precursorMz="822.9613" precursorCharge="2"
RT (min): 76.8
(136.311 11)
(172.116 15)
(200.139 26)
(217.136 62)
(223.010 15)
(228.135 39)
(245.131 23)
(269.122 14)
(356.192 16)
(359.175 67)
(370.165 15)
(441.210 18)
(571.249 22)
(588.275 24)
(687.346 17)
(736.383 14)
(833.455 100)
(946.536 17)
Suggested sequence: MINLQVIPGNTAFVK
Confidence: fairly high
Other candidates: none in contention
Modified residues: none | Elemental formula: C75H125N19O20S | Monoisotopic mass: 1643.9069 Da | Share of listed intensity explained: 79% | Backbone bonds with an ion: 4 of 14 | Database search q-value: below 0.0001 | Protein: Arginine repressor (ahrC, A0A0B7LNR7) | Position in protein: 88-102 | Precursor neutral mass: 1643.908 Da | Residues whose order the peaks leave open: M1-I2, L4-V6, P8-K15
Labelled peaks: internal IN-28 (200.139); a2 (217.136); internal IN (228.135); b2 (245.131); internal PGN (269.122); internal NLQ (356.192); b3 (359.175); internal PGNTA (441.210); internal PGNTAF (588.275); y8 (833.455); y9 (946.536)

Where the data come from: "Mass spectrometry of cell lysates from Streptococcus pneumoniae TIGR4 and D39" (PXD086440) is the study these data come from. The study covers Streptococcus pneumoniae TIGR4 and Streptococcus pneumoniae D39. The sample: strain: D39; genotype: wild type; material: cell lysate; extract: size-exclusion fractions 4-5, >10 kDa, SDS-PAGE band. Proteins were cut into peptides with trypsin. The instrument used was Q Exactive HF.